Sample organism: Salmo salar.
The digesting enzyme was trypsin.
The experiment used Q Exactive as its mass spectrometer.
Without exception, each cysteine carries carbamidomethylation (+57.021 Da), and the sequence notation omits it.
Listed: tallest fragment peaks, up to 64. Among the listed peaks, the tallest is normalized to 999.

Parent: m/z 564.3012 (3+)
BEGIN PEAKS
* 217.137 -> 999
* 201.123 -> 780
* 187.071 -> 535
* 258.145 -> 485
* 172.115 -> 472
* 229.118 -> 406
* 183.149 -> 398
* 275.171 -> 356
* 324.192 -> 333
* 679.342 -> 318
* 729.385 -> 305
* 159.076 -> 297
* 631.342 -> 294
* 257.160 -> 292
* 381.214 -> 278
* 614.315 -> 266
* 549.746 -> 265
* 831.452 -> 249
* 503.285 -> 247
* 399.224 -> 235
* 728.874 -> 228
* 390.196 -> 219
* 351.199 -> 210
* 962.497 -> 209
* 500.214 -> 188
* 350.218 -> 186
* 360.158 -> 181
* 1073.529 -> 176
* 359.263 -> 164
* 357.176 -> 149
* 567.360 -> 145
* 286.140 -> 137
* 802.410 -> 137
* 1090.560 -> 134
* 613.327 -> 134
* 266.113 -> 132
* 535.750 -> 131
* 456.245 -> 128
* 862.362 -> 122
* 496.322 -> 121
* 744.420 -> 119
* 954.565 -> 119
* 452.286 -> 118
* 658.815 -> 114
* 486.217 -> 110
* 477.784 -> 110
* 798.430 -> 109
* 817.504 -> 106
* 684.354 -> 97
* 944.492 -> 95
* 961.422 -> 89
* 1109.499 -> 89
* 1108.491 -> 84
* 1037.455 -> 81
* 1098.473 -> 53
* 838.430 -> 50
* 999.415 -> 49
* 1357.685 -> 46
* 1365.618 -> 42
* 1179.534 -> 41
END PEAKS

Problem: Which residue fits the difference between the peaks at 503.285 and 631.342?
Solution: Subtraction gives 128.057, which matches the residue mass of glutamine (Q) (128.059).

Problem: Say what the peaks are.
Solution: y2+ +QK (275.171) | y3+ +D (390.196) | y4+ +L (503.285) | y5+ +Q (631.342) | y6+ +I (744.420) | y7+ +S (831.452) | y8+ +M (962.497) | y9+ +Q (1090.560) | b3+ +MLD (360.158) | b6+ +LKQ (729.385) | y2-H2O+ (257.160) | y2-NH3+ (258.145) | y5-H2O+ (613.327) | y5-NH3+ (614.315) | y8-H2O+ (944.492) | y9-NH3+ (1073.529) | a2+ (217.137) | internal-QLD (357.176)

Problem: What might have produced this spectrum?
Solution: MLDLKQMSIQLDQK
Certainty: firm
Runners-up: none close

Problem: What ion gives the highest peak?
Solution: The signal at m/z 217.137 corresponds to a2+, namely the first 2 residues (ML), charge 1+, minus CO.

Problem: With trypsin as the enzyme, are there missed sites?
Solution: The chain stayed uncut after K5, which makes 1.